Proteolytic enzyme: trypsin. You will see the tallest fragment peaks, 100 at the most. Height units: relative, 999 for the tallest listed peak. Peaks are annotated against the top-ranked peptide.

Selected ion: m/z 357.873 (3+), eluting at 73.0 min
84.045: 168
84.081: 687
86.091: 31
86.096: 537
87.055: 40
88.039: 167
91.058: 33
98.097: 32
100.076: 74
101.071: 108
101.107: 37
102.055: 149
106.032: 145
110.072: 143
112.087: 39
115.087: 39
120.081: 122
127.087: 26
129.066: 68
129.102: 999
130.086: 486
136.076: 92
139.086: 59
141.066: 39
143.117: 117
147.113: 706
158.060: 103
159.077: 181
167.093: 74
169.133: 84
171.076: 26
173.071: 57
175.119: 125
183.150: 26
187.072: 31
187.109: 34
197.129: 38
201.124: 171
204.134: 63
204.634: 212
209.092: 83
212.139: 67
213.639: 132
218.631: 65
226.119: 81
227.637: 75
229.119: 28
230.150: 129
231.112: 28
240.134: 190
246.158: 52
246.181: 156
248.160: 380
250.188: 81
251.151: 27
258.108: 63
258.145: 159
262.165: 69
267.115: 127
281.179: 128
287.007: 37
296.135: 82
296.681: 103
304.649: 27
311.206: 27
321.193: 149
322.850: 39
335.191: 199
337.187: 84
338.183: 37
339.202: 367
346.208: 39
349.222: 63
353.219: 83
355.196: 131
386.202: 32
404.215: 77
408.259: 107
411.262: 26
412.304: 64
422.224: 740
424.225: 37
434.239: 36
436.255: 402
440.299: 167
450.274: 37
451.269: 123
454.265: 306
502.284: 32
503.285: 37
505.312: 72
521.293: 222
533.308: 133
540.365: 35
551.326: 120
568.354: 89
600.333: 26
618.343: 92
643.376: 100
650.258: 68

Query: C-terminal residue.
K (lysine).

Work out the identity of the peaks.
y1 +K: 147.113
y2 +T: 248.160
y3 +S: 335.191
y4 +S: 422.224
y5 +V: 521.293
y6 +P: 618.343
b2 +EK: 258.145
b4 +VP: 454.265
b4++: 227.637
y1-H2O: 129.102
y1-NH3: 130.086
y4-H2O: 404.215
y5-H2O: 503.285
y6-H2O: 600.333
b2-H2O: 240.134
b3-H2O: 339.202
b4-H2O: 436.255
b4-H2O++: 218.631
b5-H2O: 533.308
a1: 102.055
a2: 230.150
immonium E-H2O: 84.045
immonium K-NH3: 84.081
immonium K: 101.107

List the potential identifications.
EKVPPVSSTK
Match probability: 0.98
Alternatives: none close

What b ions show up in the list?
b2 and b4.

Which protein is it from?
3-oxoacyl-[acyl-carrier-protein] synthase 2 (A0A2Z2P6C6, Helicobacter pylori), residues 328 to 337 (other genes whose proteins hold it: 36).